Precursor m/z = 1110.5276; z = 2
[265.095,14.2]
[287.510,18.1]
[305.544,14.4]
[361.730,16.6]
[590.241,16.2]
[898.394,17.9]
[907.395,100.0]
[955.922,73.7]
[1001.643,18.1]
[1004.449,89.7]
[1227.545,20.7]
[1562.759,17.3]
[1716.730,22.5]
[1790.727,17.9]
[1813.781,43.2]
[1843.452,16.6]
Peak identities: 898.394 is y_19-H2O 2+; 907.395 is y_19 2+; 955.922 is y_20 2+; 1004.449 is y_21 2+; 1227.545 is y_13; 1716.730 is y_18; 1813.781 is y_19
Assignment: VLPPPPSSSMSSNSSGSTSAQSK
Reliability: 0.60
Observed mass: 2219.041 Da

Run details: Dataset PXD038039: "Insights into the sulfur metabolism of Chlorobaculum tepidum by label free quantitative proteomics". Source organism: Chlorobaculum tepidum TLS. Proteins were proteolysed with trypsin. Fragmentation: HCD.